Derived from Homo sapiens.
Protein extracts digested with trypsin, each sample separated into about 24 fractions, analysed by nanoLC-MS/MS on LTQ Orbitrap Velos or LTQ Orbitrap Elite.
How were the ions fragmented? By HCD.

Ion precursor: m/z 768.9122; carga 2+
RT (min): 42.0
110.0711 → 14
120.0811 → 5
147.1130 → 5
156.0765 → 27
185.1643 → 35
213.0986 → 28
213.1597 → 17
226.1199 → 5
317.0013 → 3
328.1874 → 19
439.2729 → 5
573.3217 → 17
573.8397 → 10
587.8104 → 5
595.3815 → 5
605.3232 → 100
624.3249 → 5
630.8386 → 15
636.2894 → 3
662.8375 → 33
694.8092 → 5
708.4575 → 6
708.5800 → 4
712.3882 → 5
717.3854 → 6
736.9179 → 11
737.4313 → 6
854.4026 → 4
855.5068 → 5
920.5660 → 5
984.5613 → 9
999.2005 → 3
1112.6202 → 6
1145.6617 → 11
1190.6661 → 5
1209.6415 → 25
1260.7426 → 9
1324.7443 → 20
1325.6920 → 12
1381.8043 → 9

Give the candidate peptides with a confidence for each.
LVDPQEM(+15.99)LRLLGH, 0.99

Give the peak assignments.
110.0711 [immonium H]; 156.0765 [y_1]; 185.1643 [a_2]; 213.0986 [y_2]; 213.1597 [b_2]; 226.1199 [internal PQ]; 328.1874 [b_3]; 439.2729 [y_4]; 573.3217 [y_10-CH4SO 2+]; 605.3232 [y_10 2+]; 630.8386 [y_11-CH4SO 2+]; 662.8375 [y_11 2+]; 708.4575 [y_6]; 736.9179 [parent-CH4SO 2+]; 1209.6415 [y_10]; 1324.7443 [b_11]

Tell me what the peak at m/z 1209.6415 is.
The peak at m/z 1209.6415 is y_10: the last 10 residues (PQEMLRLLGH), charge 1+.